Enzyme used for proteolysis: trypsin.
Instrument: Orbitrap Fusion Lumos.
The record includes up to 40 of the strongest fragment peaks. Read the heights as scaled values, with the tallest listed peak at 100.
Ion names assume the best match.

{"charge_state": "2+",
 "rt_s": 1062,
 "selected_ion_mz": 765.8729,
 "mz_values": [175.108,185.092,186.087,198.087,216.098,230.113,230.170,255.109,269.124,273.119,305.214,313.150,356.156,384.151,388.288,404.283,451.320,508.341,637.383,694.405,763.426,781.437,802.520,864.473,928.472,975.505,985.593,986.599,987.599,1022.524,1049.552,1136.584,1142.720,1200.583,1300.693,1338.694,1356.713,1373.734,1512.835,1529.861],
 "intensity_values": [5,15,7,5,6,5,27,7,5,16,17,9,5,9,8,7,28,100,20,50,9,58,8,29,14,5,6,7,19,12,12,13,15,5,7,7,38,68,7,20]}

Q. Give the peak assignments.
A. y1 +K(+304.21) = 451.32, y2 +G = 508.34, y3 +E = 637.38, y4 +G = 694.41, y5 +S = 781.44, y6 +M(+15.99) = 928.47, y9 +SGQ = 1200.58, y5-H2O = 763.43, y6-CH4SO = 864.47, y8-CH4SO = 1049.55, y9-CH4SO = 1136.58, b2-H2O = 185.09, b3-H2O = 313.15, a2 = 175.11, internal-GQ = 186.09, internal-QS-H2O = 198.09, internal-QS = 216.10, internal-TQ = 230.11, internal-QSG-H2O = 255.11, internal-QSG = 273.12, whole tag = 305.21

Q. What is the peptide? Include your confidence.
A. TTQSGQM(+15.99)SGEGK(+304.21)
Probability: 99%

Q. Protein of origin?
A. Cleavage and polyadenylation specificity factor subunit 6 (Cpsf6, Q6NVF9), residues 174 to 185.

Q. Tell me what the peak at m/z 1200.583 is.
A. Ion: y9. m/z: 1200.583. Corresponds to the last 9 residues (SGQMSGEGK), charge 1+.